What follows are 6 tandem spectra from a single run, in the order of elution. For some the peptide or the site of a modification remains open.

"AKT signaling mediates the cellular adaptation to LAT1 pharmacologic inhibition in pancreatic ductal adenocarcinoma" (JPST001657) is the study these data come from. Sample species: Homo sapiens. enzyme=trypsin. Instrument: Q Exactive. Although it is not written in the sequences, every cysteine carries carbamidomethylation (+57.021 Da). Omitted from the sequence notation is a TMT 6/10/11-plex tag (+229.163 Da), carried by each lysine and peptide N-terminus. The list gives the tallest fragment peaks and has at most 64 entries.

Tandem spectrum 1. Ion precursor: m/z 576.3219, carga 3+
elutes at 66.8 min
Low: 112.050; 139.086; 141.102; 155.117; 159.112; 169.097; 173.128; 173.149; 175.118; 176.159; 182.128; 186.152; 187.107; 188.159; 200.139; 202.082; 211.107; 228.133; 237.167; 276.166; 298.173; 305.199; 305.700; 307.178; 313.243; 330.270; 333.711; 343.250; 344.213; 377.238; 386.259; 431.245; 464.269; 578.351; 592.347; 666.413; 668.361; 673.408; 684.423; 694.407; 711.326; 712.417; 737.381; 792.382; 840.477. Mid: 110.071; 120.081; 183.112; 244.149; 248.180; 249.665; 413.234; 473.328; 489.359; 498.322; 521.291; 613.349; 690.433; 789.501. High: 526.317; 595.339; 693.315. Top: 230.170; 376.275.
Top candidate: GGS(ph)ISVQVNSIK, probability 98%
Interpreted peaks:
mz,ion
230.17,whole tag
344.21,b2
376.28,y1
413.23,b3-H3PO4
489.36,y2
526.32,b4-H3PO4
613.35,b5-H3PO4
673.41,y4-NH3
690.43,y4
693.32,b5-H2O
711.33,b5
712.42,b6-H3PO4
789.50,y5
792.38,b6-H2O
840.48,b7-H3PO4

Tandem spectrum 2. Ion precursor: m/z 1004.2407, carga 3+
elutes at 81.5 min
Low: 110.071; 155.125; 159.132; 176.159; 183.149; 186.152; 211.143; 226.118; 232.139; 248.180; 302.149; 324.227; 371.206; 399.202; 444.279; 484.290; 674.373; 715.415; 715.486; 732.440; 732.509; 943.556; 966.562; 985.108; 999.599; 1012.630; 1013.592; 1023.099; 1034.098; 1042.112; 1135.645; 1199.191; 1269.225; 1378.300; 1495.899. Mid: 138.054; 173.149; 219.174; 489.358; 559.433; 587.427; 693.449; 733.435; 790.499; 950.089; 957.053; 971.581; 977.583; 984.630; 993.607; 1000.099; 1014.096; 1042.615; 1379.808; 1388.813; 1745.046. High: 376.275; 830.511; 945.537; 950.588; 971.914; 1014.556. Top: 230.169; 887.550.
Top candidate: KQDDS(ph)PPRPIIGPALPPGFIK, probability 99%
Interpreted peaks:
mz,ion
183.15,internal-PI-CO
211.14,internal-PI
226.12,internal-GPA
230.17,whole tag
302.15,internal-PGF
324.23,internal-PII
376.28,y1
399.20,internal-PPGF
444.28,y6²⁺
489.36,y2
559.43,a1
587.43,b1
693.45,y4
715.49,b2
790.50,y5
830.51,b3
887.55,y6
945.54,b4
950.09,y16²⁺
950.59,y16²⁺ iso1
957.05,b14-H3PO4²⁺
971.58,precursor-H3PO4³⁺
971.91,precursor-H3PO4³⁺ iso1
1013.59,b15-H3PO4²⁺
1014.10,b15-H3PO4²⁺ iso1
1014.56,b5-H3PO4
1042.11,y18-H3PO4²⁺
1042.62,y18-H3PO4²⁺ iso1
1269.23,b20-H3PO4²⁺

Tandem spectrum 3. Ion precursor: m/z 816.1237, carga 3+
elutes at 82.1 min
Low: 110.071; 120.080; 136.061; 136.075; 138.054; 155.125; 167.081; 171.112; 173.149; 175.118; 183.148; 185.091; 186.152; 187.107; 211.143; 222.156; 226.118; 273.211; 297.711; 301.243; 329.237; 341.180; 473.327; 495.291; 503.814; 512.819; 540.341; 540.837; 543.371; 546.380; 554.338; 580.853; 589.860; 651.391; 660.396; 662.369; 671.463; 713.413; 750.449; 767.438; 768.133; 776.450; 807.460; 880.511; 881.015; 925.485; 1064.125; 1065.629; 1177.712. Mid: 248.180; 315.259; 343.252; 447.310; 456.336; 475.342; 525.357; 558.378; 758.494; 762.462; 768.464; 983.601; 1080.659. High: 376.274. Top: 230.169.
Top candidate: LLS(ph)PLRDTPPPQSLM(ox)VK, probability 60% / LLSPLRDT(ph)PPPQSLM(ox)VK, probability 35%
Interpreted peaks, taking the likeliest candidate:
mz,ion
230.17,whole tag
315.26,a1
343.25,b1
376.27,y1
456.34,b2
475.34,y2
495.29,b6²⁺
503.81,b7-H3PO4²⁺
525.36,b3-H3PO4
554.34,b8-H3PO4²⁺
558.38,y3-CH4SO
651.39,b10-H3PO4²⁺
671.46,y4-CH4SO
758.49,y5-CH4SO
807.46,b13-H3PO4²⁺
983.60,y7-CH4SO
1080.66,y8-CH4SO
1177.71,y9-CH4SO

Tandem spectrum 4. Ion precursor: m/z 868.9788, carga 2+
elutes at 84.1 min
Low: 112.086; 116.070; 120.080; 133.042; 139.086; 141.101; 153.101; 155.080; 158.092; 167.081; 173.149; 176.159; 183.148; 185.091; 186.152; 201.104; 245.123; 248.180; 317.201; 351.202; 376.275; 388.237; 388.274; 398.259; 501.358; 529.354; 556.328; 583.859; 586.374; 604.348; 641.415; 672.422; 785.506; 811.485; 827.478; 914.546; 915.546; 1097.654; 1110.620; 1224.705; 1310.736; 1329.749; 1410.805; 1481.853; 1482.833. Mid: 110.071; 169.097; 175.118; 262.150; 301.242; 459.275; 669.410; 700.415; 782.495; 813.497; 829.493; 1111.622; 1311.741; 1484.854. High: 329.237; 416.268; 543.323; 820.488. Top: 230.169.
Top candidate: VSIGNITLS(ph)PAISR, probability 98%
Interpreted peaks:
mz,ion
112.09,immonium R-NH3
158.09,y1-NH3
175.12,y1
230.17,whole tag
245.12,y2-NH3
262.15,y2
301.24,a1
329.24,b1
388.27,a2
398.26,b2-H2O
416.27,b2
501.36,a3
529.35,b3
543.32,y5
586.37,b4
672.42,a5
700.42,b5
785.51,a6
813.50,b6
914.55,b7
1110.62,y11-H3PO4
1310.74,y13-H3PO4

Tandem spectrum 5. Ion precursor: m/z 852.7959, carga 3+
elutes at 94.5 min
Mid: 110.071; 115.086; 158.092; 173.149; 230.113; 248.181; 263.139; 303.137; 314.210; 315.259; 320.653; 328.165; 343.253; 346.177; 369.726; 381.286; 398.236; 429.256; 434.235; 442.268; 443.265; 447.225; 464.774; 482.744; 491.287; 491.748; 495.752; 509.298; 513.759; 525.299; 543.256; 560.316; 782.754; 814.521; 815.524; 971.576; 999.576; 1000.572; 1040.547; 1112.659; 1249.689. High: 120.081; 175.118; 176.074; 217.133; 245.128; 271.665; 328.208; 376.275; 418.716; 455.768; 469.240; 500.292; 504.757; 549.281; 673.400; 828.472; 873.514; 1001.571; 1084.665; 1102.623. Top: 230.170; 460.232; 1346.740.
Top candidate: RSS(ph)LTTAALPFTQSILTQVGR, probability 60% / RS(ph)SLTTAALPFTQSILTQVGR, probability 35%
Interpreted peaks, taking the likeliest candidate:
mz,ion
120.08,immonium F
158.09,y1-NH3
175.12,y1
217.13,internal-PF-CO
230.11,internal-TQ
230.17,whole tag
245.13,internal-PF
271.67,b3-H3PO4²⁺
320.65,b3²⁺
328.17,internal-PFT-H2O
328.21,b4-H3PO4²⁺
346.18,internal-PFT
418.72,b5-H2O²⁺
429.26,b6-H3PO4²⁺
442.27,internal-QSIL
464.77,b7-H3PO4²⁺
469.24,b6-H2O²⁺
500.29,b8-H3PO4²⁺
504.76,b7-H2O²⁺
513.76,b7²⁺
549.28,b8²⁺
560.32,y5
673.40,y6
873.51,y8
999.58,b8-H3PO4
1000.57,b17-H3PO4²⁺
1001.57,y9
1040.55,b17-H2O²⁺
1102.62,y10
1112.66,b9-H3PO4
1249.69,y11
1346.74,y12

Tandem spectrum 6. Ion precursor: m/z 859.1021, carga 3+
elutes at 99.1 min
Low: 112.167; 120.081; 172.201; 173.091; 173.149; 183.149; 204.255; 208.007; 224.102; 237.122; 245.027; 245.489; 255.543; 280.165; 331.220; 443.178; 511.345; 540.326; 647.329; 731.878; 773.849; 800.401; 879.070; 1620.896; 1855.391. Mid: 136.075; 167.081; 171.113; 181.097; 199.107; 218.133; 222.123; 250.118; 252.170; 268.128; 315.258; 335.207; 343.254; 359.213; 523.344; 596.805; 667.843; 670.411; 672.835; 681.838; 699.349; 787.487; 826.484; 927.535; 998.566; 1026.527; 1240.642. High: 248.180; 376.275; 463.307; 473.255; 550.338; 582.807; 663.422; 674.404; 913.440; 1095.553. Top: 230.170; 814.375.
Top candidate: ENPEDVLS(ph)PTSVATYLSSK, probability 95%
Interpreted peaks:
mz,ion
136.08,immonium Y
171.11,internal-VA
173.09,internal-AT
181.10,internal-PT-H2O
199.11,internal-PT
230.17,whole tag
331.22,a1
359.21,b1
376.28,y1
463.31,y2
473.26,b2
550.34,y3
663.42,y4
699.35,b4
814.38,b5
826.48,y5
913.44,b6
927.54,y6
998.57,y7
1026.53,b7
1095.55,b8-H3PO4